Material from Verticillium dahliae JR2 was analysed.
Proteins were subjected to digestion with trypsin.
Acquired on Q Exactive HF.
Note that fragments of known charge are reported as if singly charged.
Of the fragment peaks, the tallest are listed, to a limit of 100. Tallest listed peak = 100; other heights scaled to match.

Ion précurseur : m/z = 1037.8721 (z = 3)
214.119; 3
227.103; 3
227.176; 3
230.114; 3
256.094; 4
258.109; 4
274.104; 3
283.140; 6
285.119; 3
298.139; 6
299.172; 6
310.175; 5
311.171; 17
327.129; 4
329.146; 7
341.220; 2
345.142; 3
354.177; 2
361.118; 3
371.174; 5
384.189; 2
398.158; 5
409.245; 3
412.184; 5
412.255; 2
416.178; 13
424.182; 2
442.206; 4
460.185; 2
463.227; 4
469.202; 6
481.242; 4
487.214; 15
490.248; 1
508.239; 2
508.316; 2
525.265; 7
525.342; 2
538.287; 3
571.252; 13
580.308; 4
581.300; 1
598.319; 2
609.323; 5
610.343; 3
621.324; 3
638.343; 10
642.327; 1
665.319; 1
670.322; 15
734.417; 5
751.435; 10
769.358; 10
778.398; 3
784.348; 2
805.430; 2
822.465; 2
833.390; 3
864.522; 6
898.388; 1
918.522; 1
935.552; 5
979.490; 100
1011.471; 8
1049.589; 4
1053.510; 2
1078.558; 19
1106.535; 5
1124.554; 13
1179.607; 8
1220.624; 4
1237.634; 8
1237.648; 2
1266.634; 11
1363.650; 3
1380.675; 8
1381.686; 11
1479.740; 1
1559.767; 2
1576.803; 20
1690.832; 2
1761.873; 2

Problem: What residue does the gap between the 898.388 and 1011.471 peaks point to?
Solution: Here the gap is 113.083, a match for leucine or isoleucine (L/I) with its residue mass of 113.084.

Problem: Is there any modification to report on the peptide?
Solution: Yes, this peptide carries carbamidomethylation on C25.

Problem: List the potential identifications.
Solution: AAADSAPEANLLIIANPVNSTVPIC(cam)AEVYK (99%)

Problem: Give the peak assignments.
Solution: 310.175 = y2+ +YK, 409.245 = y3+ +V, 538.287 = y4+ +E, 609.323 = y5+ +A, 769.358 = y6+ +C(cam), 979.490 = y8+ +PI, 490.248 = y8++, 1078.558 = y9+ +V, 1179.607 = y10+ +T, 1266.634 = y11+ +S, 1380.675 = y12+ +N, 1479.740 = y13+ +V, 1576.803 = y14+ +P, 1690.832 = y15+ +N, 1761.873 = y16+ +A, 214.119 = b3+ +AAA, 329.146 = b4+ +D, 416.178 = b5+ +S, 487.214 = b6+ +A, 784.348 = b9+ +PEA, 898.388 = b10+ +N, 1011.471 = b11+ +L, 1124.554 = b12+ +L, 1237.648 = b13+ +I, 481.242 = y8-H2O++, 581.300 = y10-H2O++, 1363.650 = y12-NH3+, 1559.767 = y14-NH3+, 469.202 = b6-H2O+, 1106.535 = b12-H2O+, 1220.624 = b13-NH3+, 227.103 = int(PE), 227.176 = int(LL), 256.094 = int(ADS-H2O), 258.109 = int(AAD), 274.104 = int(ADS), 283.140 = int(ANP), 298.139 = int(APE), 299.172 = int(ANL), 311.171 = int(NPV), 341.220 = int(NLL), 345.142 = int(AADS), 361.118 = int(C(cam)AE), 371.174 = int(PIC(cam)), 412.184 = int(PEAN), 412.255 = int(ANLL), 460.185 = int(C(cam)AEV), 525.265 = int(PEANL), 571.252 = int(PIC(cam)AE), 598.319 = int(PVNSTV), 670.322 = int(PIC(cam)AEV), 1381.686 = y12+ isotope

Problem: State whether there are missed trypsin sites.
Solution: None present.